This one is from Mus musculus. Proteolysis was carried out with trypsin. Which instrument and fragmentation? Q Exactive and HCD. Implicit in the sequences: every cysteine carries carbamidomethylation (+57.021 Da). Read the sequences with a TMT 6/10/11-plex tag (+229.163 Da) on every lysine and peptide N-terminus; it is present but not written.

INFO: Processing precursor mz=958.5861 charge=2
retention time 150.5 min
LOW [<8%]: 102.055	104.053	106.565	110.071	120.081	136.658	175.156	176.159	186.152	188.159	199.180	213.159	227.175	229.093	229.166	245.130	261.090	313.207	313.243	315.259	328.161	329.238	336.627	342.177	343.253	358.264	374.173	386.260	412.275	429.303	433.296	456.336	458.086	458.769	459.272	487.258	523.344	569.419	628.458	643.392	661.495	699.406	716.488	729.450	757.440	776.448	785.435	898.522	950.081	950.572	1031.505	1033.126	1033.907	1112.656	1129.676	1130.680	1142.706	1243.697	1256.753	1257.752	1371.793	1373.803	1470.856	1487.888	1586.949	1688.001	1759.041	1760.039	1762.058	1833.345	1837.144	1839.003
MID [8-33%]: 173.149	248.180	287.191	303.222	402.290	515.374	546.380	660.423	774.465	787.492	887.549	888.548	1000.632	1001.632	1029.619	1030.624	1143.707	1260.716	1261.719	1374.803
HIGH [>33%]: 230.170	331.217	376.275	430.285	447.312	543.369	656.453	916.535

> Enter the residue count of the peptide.
Peptide length = 13 residues.

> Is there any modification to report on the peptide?
No modifications to list.

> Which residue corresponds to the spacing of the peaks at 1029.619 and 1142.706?
The residue mass of leucine or isoleucine (L/I) is 113.084, which matches the gap of 113.087.

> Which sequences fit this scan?
TVLIMELINNVAK
Certainty: confident, 99%
Runners-up: n/a

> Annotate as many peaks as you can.
cleaved tag 230.17, b3 543.37, b2 430.29, b1 331.22, y1 376.28, y2 447.31, b4 656.45, b6 916.54, b7 isotope 1030.62, y5 774.47, b7 1029.62, b5 787.49, a2 402.29, a1 303.22, y3 546.38, y4 660.42, y6 isotope 888.55, y6 887.55, y7 isotope 1001.63, a3 515.37, y9 1260.72, y7 1000.63, b2-H2O 412.28, y8 isotope 1130.68, internal-IME 374.17, b8 1142.71, internal-ME 261.09, y8 1129.68, a4 628.46, internal-LIME 487.26, y5-NH3 757.44, internal-NN 229.09, y2-H2O 429.30, y10 1373.80, internal-NNV 328.16, internal-LI 227.18, b9 1256.75, internal-INN 342.18, internal-IM 245.13, immonium M 104.05, immonium E 102.06, b6-H2O 898.52, y4-NH3 643.39, y9-NH3 1243.70, y1-H2O 358.26, internal-LI-CO 199.18, internal-VL 213.16, y8-NH3 1112.66

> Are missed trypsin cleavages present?
None were missed.

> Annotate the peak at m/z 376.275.
The signal at m/z 376.275 is annotated y1: the last residue (K), charge 1+.